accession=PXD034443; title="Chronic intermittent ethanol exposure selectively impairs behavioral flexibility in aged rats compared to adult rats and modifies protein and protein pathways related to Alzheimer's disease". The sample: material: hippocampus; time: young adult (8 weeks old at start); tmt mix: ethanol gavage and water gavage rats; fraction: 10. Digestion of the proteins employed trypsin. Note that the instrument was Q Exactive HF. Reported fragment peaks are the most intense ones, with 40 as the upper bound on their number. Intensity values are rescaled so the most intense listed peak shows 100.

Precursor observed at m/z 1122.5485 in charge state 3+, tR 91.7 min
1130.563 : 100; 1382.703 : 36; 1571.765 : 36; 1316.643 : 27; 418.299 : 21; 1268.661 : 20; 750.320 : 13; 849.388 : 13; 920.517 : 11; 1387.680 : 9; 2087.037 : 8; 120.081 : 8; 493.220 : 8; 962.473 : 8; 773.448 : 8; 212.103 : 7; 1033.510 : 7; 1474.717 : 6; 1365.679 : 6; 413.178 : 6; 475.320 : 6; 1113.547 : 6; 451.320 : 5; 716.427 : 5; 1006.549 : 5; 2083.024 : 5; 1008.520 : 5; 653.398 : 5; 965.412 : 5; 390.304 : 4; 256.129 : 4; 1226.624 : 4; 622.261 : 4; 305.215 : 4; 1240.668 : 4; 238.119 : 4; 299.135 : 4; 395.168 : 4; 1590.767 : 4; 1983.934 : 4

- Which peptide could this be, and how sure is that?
  (+304.21)-IGPGSGFSNFNPNSNPSAWPALVQEGTC(+57.02)R
Posterior probability: 0.99

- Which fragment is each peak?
  120.081,immonium F
212.103,int. NP
238.119,int. PSA-H2O
256.129,int. PSA
299.135,int. PNS
305.215,whole tag
390.304,a(1)
413.178,int. NPNS
418.299,b(1)
475.320,b(2)
493.220,y(4)
622.261,y(5)
716.427,b(5)
750.320,y(6)
773.448,b(6)
849.388,y(7)
920.517,b(7)
962.473,y(8)
1033.510,y(9)
1130.563,y(10)
1240.668,a(10)
1268.661,b(10)
1316.643,y(11)
1365.679,b(11)-NH3
1382.703,b(11)
1387.680,y(12)
1474.717,y(13)
1571.765,y(14)
1983.934,y(18)

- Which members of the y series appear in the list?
  y4, y5, y6, y7, y8, y9, y10, y11, y12, y13, y14 and y18.

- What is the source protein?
  Trinucleotide repeat containing adaptor 6B (Tnrc6b, A0A0G2K6R0), residues 329 to 357; number of other genes with the same peptide: 1.

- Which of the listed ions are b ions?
  b1, b2, b5, b6, b7, b10 and b11.